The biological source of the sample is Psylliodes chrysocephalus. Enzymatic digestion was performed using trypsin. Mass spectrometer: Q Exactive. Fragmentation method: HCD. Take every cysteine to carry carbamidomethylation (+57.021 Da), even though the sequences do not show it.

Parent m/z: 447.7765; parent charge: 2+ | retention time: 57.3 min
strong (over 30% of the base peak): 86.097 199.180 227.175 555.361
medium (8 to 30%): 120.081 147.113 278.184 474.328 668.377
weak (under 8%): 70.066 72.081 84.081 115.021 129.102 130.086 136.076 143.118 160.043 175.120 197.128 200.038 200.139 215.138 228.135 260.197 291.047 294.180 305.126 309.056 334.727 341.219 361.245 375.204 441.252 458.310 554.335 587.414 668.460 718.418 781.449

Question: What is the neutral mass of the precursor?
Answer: Computed: 893.538 Da. Method: (m/z − 1.00728) × 2.

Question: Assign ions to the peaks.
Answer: y1 +K at 147.113; y2 +F at 294.180; y3 +F at 441.252; y4 +I at 554.335; y5 +N at 668.377; b2 +LI at 227.175; b3 +N at 341.219; y1-H2O at 129.102; y1-NH3 at 130.086; a2 at 199.180; int. IN-CO at 200.139; int. IN at 228.135; int. NIF at 375.204; K-NH3 immonium at 84.081; L/I immonium at 86.097; F immonium at 120.081

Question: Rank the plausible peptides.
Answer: LINIFFK (99%)

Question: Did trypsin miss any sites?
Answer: None were missed.